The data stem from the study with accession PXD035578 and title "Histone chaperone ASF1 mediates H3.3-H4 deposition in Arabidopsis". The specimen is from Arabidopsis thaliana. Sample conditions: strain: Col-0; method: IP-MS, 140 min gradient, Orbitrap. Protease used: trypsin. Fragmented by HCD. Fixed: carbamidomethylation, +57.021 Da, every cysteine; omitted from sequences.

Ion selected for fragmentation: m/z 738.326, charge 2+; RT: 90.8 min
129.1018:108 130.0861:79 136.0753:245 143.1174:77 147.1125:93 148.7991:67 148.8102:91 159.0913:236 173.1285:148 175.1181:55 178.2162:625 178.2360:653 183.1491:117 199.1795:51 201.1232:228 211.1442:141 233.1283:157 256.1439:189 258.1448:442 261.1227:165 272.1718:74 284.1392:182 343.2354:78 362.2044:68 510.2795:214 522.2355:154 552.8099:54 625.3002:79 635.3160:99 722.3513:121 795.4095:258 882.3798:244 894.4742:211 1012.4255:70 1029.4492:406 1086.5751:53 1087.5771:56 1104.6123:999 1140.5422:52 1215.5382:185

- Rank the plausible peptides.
  YPWFCSLCNTK (prob. 99%)

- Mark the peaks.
  147.1125 [y1] | 362.2044 [y3] | 522.2355 [y4] | 635.3160 [y5] | 722.3513 [y6] | 882.3798 [y7] | 1029.4492 [y8] | 1215.5382 [y9] | 261.1227 [b2] | 129.1018 [y1-H2O] | 130.0861 [y1-NH3] | 1012.4255 [y8-NH3] | 233.1283 [a2] | 136.0753 [immonium Y] | 159.0913 [immonium W]
Probable co-eluting peptide: SLGIPLVGLDTHPR, charge 2, m/z 737.92; its peaks: 175.1181 [y1] | 201.1232 [b2] | 258.1448 [b3] | 272.1718 [y2] | 510.2795 [y4] | 795.4095 [y7] | 894.4742 [y8] | 1104.6123 [y10]